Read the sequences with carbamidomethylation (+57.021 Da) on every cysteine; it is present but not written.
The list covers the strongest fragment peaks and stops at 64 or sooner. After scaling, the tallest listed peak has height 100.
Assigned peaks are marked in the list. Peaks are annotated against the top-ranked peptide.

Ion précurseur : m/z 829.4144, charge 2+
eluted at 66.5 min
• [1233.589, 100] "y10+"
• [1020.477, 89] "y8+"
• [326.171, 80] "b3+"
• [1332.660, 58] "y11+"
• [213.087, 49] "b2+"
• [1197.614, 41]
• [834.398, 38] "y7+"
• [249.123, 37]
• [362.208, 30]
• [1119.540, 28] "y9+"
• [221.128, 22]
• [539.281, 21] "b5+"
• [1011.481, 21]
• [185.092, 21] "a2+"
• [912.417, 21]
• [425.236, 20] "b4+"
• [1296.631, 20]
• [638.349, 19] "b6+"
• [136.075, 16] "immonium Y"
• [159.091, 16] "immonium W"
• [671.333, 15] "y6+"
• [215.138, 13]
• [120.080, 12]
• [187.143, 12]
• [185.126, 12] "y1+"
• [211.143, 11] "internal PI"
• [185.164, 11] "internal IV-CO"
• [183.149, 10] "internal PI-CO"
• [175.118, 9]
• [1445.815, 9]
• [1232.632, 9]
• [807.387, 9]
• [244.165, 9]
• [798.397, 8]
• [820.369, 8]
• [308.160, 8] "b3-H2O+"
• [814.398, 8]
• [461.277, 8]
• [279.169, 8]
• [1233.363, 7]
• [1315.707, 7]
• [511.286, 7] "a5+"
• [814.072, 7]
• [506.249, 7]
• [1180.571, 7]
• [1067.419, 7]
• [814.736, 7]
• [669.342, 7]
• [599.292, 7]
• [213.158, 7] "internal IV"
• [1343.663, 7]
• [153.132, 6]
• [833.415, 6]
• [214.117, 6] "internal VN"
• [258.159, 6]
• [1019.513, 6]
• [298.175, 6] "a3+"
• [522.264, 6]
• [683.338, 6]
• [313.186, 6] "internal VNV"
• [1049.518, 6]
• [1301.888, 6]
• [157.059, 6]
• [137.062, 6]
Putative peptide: DPIVNVWYSVNGER[+10.0083] [very high]
Modifications: a heavy SILAC label on R14
Share of listed intensity explained: 60%
Taxon: Homo sapiens
Neutral mass: 1656.814 Da
Residues the ladder does not order: D1-P2, S9-E13

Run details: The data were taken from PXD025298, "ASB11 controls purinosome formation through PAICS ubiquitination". The sample originates from Homo sapiens. The study asks how the E3 ligase adaptor ASB11 controls purinosome formation through ubiquitination of the purine synthesis enzyme PAICS. Cells overexpressing ASB11 (heavy SILAC) or an empty vector (light SILAC) were treated with MG132 and mixed, and ubiquitinated peptides were enriched to map ASB11 substrates. Sample conditions: material: kidney cells; treatment: proteasome inhibitor MG132; dose: 1 mM; time: 16 hours; medium: SILAC DMEM with 10% dialyzed fetal bovine serum; extract: K-ε-GG ubiquitin remnant peptide enrichment; method: SILAC (heavy Arg10/Lys6 vs light), Orbitrap Elite; silac mix: ASB11 overexpression (heavy) vs empty vector (light). Proteins were cut into peptides with trypsin. Frag. method: HCD.